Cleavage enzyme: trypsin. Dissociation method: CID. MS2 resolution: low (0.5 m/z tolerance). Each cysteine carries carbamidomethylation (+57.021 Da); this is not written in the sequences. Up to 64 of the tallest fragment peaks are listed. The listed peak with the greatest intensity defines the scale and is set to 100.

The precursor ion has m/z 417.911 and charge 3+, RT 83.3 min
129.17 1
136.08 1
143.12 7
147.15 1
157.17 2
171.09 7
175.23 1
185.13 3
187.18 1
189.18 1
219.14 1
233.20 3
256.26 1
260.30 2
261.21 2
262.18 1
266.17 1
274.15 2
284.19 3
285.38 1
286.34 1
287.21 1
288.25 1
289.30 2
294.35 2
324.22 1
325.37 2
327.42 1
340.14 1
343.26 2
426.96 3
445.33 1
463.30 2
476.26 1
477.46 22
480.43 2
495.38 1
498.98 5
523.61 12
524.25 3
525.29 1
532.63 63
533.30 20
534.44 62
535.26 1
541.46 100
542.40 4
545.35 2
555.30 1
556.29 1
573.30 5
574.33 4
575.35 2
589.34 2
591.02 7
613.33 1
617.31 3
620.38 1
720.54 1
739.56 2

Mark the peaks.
{"426.96": "y7++", "477.46": "y8++", "541.46": "y9++", "591.02": "y10++", "171.09": "b2", "143.12": "a2"}

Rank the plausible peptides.
AVQTIGHWVLK
Assignment confidence: 99%

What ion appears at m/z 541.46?
You are looking at y9++ at m/z 541.46, which corresponds to the last 9 residues (QTIGHWVLK), charge 2+.

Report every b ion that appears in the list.
b2.

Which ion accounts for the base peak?
The peak at m/z 541.46 is y9++: the last 9 residues (QTIGHWVLK), charge 2+.

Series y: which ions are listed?
y7, y8, y9 and y10.